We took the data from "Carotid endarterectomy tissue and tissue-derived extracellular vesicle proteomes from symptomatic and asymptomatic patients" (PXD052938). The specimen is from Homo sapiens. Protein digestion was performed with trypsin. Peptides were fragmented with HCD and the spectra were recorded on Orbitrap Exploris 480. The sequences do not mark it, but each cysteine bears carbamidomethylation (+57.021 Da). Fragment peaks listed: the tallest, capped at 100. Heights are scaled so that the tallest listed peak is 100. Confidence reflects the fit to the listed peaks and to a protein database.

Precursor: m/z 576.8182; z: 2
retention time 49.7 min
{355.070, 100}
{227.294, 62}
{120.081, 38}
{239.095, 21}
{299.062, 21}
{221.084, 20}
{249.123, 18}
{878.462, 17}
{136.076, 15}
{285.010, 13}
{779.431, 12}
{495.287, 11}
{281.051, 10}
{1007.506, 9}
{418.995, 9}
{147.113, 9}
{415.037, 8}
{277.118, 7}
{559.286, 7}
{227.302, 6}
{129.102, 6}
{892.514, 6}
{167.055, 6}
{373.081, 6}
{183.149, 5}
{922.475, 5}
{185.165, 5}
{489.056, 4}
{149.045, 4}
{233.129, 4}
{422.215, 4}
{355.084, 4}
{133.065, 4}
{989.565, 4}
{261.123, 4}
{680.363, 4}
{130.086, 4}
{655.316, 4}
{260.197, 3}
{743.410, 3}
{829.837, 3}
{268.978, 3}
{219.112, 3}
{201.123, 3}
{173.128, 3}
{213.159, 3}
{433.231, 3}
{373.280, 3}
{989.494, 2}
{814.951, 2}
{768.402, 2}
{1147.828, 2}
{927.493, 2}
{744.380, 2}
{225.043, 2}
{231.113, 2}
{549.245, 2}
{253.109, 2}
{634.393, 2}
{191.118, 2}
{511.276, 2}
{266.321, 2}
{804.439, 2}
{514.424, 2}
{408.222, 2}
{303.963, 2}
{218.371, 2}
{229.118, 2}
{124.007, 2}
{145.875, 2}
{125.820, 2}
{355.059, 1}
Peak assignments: immonium Y at 136.076 | y6+ at 779.431 | y8++ at 495.287 | y1+ at 147.113 | y1-H2O+ at 129.102 | y7+ at 892.514 | a2+ at 233.129 | y8+ at 989.565 | b2+ at 261.123 | y5+ at 680.363 | y1-NH3+ at 130.086 | y2+ at 260.197 | b8-NH3+ at 989.494
Ranked matches:
* YPIVEQYLK | 90%
Modifications: none; Formula: C56H85N11O15; Error: -0.7 ppm; Explained intensity: 15%; Bonds covered: 6 of 8; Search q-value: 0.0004; Protein match: Pannexin-1 (PANX1, Q96RD7); Protein's organism: Homo sapiens; Measured neutral mass: 1151.622 Da; Stretches of unproven order: E5-Y7
Probably co-isolated: FEDENFILK, charge 2, m/z 577.79; its peaks: b2+ at 277.118 | y3+ at 373.280 | y5+ at 634.393 | y7+ at 878.462 | y8+ at 1007.506